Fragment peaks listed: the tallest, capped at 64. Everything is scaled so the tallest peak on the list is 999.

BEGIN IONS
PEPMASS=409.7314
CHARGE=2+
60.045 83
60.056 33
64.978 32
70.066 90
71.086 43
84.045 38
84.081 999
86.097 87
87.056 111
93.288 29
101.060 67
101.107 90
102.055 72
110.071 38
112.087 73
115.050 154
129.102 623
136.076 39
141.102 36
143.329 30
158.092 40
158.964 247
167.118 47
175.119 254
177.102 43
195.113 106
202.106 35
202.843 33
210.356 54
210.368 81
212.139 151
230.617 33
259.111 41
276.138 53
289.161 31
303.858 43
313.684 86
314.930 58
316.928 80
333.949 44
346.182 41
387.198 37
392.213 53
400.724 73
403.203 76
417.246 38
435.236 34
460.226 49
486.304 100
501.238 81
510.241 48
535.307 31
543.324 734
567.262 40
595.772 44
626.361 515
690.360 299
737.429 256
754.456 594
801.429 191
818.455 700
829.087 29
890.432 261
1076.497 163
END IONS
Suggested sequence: KM(+15.99)GPTIR 0.99
Precursor mass error: +0.3 ppm | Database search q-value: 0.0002 | From protein: Putative FeS cluster assembly protein sufD (sufD, A0A060HQN8) | Protein positions: 418-424 | Taxon: Nitrososphaera viennensis | Order taken from the database: P4-I6
Ions assigned: y1+ = 175.119, y4+ = 486.304, y5+ = 543.324, y6+ = 690.360, b2+ = 276.138, y1-NH3+ = 158.092, y6-CH4SO+ = 626.361, b2-CH4SO+ = 212.139, b2-NH3+ = 259.111, a1+ = 101.107, precursor-H2O++ = 400.724, precursor+ = 818.455, imm(P) = 70.066, imm(K-NH3) = 84.081, imm(L/I) = 86.097, imm(R-NH3) = 112.087

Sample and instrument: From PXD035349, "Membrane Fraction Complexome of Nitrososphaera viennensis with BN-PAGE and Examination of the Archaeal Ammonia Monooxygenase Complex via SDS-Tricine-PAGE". The specimen is from Nitrososphaera viennensis EN76. Sample conditions: strain: EN76; material: membrane fraction; medium: freshwater medium with ammonium chloride and pyruvate; setting: continuous bioreactor culture; extract: n-dodecyl-beta-D-maltoside solubilised membrane proteins, gel bands. Digestion protease: trypsin. MS instrument: Q Exactive HF. Peaks come from MaxQuant's processed lists, in which most multiply charged fragments are given as 1+.